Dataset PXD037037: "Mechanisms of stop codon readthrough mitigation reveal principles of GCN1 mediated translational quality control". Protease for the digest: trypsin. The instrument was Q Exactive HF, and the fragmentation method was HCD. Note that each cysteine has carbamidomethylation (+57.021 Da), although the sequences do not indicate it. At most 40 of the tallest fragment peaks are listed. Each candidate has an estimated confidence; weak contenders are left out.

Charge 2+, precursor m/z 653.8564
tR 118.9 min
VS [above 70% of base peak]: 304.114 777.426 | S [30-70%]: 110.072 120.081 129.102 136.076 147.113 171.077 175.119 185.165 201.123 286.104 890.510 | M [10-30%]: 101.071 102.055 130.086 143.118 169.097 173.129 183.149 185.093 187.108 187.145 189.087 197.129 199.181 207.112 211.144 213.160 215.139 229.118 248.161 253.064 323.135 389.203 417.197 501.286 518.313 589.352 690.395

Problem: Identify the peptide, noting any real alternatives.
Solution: {"STDLISTAPFVR": "99%"}

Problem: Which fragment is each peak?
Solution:
immonium F	120.081
internal AP	169.097
b2-18	171.077
internal IS-28	173.129
y1	175.119
b2	189.087
internal IS	201.123
internal DL	229.118
b3-18	286.104
b3	304.114
a4	389.203
b4	417.197
y4-17	501.286
y4	518.313
y5	589.352
y6	690.395
y7	777.426
y8	890.510

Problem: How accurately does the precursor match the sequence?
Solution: The mass error is +4.1 ppm, as the calculated m/z is 653.8537.

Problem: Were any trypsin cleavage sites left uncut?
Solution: Zero missed sites.